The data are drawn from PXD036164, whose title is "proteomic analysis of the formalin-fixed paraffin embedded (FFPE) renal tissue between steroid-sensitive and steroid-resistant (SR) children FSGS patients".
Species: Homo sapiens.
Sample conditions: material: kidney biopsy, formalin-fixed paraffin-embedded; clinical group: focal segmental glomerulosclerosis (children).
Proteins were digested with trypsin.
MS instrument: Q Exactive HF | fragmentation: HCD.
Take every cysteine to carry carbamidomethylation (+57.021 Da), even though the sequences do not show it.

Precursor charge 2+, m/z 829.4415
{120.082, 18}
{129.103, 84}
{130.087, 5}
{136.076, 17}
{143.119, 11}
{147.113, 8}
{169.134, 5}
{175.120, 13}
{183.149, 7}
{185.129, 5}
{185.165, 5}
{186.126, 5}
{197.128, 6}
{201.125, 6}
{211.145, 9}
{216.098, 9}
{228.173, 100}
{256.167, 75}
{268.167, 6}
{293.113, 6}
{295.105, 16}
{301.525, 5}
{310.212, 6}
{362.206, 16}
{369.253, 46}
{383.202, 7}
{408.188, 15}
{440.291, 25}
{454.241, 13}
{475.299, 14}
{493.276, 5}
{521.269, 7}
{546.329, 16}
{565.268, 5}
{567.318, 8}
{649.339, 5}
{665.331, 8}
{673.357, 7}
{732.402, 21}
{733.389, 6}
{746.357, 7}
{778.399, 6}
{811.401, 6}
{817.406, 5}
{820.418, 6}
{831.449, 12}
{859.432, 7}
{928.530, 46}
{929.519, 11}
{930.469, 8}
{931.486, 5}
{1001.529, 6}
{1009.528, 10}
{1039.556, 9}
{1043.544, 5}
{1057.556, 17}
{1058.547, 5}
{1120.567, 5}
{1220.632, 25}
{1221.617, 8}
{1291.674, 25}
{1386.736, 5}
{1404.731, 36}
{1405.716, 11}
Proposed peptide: [Formyl]-HELLQPFNVLYEK
Estimated probability: 0.35
Annotated peaks:
147.113 y1
1009.528 y8
295.105 b2
408.188 b3
521.269 b4
649.339 b5
129.103 y1-H2O
130.087 y1-NH3
1120.567 y9-NH3
493.276 a4
820.418 precursor-H2O²⁺
120.082 immonium F
136.076 immonium Y